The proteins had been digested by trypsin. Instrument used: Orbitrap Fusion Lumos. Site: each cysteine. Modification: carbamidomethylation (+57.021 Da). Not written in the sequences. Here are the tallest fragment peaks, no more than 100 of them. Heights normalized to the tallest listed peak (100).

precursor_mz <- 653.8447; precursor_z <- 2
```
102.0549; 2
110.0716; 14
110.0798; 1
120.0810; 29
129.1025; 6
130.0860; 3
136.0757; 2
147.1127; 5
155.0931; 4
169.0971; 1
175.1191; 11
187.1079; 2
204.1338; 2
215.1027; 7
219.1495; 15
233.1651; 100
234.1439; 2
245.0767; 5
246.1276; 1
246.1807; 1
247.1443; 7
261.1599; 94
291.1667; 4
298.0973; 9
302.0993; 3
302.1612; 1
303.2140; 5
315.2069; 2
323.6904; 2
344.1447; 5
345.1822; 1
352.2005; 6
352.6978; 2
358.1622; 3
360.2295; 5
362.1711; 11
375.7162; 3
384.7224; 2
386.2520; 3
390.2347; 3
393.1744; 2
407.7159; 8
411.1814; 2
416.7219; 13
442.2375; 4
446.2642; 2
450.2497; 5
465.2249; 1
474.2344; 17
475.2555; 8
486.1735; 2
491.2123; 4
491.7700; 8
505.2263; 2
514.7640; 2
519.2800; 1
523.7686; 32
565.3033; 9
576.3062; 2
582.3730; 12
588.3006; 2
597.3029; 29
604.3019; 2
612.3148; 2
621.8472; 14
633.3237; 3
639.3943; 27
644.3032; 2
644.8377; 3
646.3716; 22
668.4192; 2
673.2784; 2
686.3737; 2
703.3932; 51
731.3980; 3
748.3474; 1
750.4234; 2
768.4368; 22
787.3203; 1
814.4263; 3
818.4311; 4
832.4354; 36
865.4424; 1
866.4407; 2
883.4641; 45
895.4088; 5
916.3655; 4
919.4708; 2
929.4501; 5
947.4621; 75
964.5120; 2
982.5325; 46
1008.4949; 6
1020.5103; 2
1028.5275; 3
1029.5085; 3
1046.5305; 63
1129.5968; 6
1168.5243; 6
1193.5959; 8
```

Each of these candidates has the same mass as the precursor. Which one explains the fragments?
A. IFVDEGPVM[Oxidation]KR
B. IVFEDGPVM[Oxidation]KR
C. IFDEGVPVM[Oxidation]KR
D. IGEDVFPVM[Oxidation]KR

(A)
How many b and y ions match? 19 for A, 14 for B, 11 for C and 7 for D.

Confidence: confident
Peak identities: immonium E (102.05), immonium F (120.08), y1 (175.12), int(VD-CO) (187.11), int(VD) (215.10), int(FV-CO) (219.15), a2 (233.17), int(DE) (245.08), int(FV) (247.14), b2 (261.16), int(DEG) (302.10), y2 (303.21), y5^2+ (323.69), int(VDE) (344.14), y6^2+ (352.20), b3 (360.23), int(FVD) (362.17), y7-CH4SO^2+ (384.72), y3-CH4SO (386.25), y7-H2O^2+ (407.72), y7^2+ (416.72), y8-CH4SO^2+ (442.24), y3 (450.25), y8-H2O^2+ (465.22), y8^2+ (474.23), b4 (475.26), int(FVDE) (491.21), y9-CH4SO^2+ (491.77), y9-H2O^2+ (514.76), y9^2+ (523.77), y10-CH4SO^2+ (565.30), a5 (576.31), y5-CH4SO (582.37), y10-H2O^2+ (588.30), y10^2+ (597.30), b5 (604.30), p-CH4SO^2+ (621.85), y6-CH4SO (639.39), p-H2O^2+ (644.84), y5 (646.37), y6 (703.39), y7-CH4SO (768.44), y7-H2O (814.43), y7 (832.44), y8-CH4SO (883.46), y8-H2O (929.45), y8 (947.46), y9-CH4SO (982.53), y9-H2O (1028.53), y9-NH3 (1029.51), y9 (1046.53), y10-CH4SO (1129.60), y10 (1193.60)